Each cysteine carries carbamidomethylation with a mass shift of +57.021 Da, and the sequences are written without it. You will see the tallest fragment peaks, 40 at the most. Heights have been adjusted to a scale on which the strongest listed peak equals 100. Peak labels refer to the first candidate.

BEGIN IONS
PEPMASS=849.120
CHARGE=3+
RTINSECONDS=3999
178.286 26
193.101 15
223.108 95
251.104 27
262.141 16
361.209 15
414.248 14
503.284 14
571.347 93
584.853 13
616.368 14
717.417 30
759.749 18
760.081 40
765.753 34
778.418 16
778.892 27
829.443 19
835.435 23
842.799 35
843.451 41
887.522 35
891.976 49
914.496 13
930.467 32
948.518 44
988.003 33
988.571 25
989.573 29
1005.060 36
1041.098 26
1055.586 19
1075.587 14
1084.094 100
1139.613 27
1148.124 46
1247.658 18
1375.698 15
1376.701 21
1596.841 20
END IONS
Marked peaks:
mz,ion
262.14,y2
361.21,y3
571.35,y5
778.89,y13^2+
835.44,y14^2+
891.98,y15^2+
948.52,y16^2+
1005.06,y17^2+
1055.59,y18^2+
1084.09,y19^2+
1148.12,y20^2+
765.75,y20^3+
251.10,b2
989.57,b9
988.00,b17^2+
1075.59,y19-NH3^2+
1139.61,y20-NH3^2+
223.11,a2
Suggested sequence: SYQGTLILISHDRDFLDPIVDK
Confidence: very strong, 99%
Intensity explained: 59%; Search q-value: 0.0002; Protein's organism: Escherichia coli; Observed mass: 2544.338 Da

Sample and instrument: Origin (species): Escherichia coli. The study examines how the 30S ribosomal subunit is recruited to mRNAs by ribosomal protein bS1 and RNA polymerase, combining cryo-EM, single-molecule fluorescence and whole-cell cross-linking mass spectrometry. These runs are peptide size-exclusion fractions of one cross-linked E. coli sample enriched by RNA polymerase (RpoB) pull-down, each injected once or twice. The sample: fraction: peptide SEC fraction 7. Digestion of the proteins employed trypsin. Instrument: Orbitrap Fusion Lumos (fragmentation by HCD).